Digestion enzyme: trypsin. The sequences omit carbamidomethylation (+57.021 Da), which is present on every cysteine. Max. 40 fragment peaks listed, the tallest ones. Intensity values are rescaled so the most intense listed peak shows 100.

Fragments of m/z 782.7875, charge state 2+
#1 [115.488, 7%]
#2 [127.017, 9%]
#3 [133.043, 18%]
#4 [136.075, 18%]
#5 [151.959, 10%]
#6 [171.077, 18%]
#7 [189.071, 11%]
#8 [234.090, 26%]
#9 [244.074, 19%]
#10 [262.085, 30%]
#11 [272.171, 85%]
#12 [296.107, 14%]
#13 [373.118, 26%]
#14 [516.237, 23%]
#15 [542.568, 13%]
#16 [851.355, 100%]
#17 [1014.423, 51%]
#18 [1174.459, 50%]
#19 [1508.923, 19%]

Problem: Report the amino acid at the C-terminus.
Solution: R = arginine.

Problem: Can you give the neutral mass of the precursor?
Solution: 1563.560 Da, found by subtracting 1.00728 from the m/z and multiplying the difference by 2.

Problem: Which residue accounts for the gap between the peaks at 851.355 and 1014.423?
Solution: Delta = 163.068; match: tyrosine (Y) (residue mass 163.063).

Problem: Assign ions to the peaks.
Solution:
851.36	y(7)
272.17	y(2)
1014.42	y(8)
1174.46	y(9)
262.09	b(2)
373.12	b(3)-H2O
234.09	a(2)
516.24	y(4)
244.07	b(2)-H2O
133.04	a(1)
136.08	Imm-Y

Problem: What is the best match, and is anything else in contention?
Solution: CTECYGYDDEPR, very high